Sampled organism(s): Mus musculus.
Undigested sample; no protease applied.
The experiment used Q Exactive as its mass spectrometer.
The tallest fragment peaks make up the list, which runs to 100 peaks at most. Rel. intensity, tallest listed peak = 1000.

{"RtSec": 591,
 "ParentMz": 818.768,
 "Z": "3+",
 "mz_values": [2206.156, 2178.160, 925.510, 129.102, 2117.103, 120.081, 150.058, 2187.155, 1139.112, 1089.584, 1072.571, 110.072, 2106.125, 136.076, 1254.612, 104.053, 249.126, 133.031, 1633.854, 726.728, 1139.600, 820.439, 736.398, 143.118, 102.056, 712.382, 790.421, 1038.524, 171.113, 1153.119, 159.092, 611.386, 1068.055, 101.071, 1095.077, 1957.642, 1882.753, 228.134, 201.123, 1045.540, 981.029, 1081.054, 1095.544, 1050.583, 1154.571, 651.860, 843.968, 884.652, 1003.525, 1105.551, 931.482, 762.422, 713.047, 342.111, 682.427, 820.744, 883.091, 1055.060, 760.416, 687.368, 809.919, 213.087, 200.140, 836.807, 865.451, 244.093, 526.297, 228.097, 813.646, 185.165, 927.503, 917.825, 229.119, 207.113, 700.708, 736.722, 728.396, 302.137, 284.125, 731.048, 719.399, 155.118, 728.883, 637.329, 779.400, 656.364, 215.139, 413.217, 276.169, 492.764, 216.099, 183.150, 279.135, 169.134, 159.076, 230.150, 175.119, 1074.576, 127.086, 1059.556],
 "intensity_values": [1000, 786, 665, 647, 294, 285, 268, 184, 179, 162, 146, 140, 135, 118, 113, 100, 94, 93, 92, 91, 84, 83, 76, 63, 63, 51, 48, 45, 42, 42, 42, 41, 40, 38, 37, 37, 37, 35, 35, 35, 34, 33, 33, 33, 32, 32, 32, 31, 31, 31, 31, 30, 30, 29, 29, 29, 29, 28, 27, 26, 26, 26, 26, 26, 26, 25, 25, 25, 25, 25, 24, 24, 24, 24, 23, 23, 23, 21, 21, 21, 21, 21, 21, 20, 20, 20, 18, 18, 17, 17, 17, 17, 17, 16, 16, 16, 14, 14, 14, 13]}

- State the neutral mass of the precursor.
  The neutral mass is 2453.282 Da, from (m/z − 1.00728) × 3.

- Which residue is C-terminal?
  Methionine, i.e. M.

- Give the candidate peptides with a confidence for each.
  * LVREIAQDFKTDLRFQSSAVM: 0.99

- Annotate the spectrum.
  101.07 → immonium Q
102.06 → immonium E
104.05 → immonium M
120.08 → immonium F
143.12 → internal-AV-CO
150.06 → y_1
159.08 → internal-SA
171.11 → internal-AV
185.17 → a_2
201.12 → internal-DL-CO
216.10 → internal-QS
229.12 → internal-DL
230.15 → internal-KT
244.09 → internal-QD
249.13 → y_2
276.17 → internal-FK
611.39 → b_5
682.43 → b_6
925.51 → b_8
981.03 → b_16++
1038.52 → y_9
1059.56 → b_18-NH3++
1068.06 → b_18++
1072.57 → b_9
1095.08 → b_19-NH3++
1153.12 → b_20++
1254.61 → y_11
2117.10 → b_18-H2O
2178.16 → a_19
2206.16 → b_19